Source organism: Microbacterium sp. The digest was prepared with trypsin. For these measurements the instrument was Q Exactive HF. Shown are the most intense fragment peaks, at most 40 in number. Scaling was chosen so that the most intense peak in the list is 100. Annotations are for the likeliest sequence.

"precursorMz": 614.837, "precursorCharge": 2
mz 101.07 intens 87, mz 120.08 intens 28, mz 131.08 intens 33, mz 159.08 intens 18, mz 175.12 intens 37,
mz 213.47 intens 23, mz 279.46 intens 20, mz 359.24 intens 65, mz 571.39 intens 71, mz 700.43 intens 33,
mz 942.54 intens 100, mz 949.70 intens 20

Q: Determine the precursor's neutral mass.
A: It comes to 1227.659 Da, via (m/z − 1.00728) × 2.

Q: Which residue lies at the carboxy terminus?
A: R, that is, arginine.

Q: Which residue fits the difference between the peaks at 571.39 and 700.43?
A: Spacing 129.04 -> glutamate (E), residue mass 129.04.

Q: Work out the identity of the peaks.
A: 175.12: y1; 359.24: y3; 571.39: y5; 700.43: y6; 942.54: y8; 159.08: b2; 131.08: a2; 101.07: Q immonium

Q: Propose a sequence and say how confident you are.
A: SAQNQELVALR - 99%

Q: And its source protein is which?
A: Chromosome segregation protein SMC (smc, A0ACD4B1L5, Microbacterium maritypicum), residues 869 to 879.

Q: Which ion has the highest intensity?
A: The peak at m/z 942.54 is assigned to y8, which represents the last 8 residues (NQELVALR), charge 1+.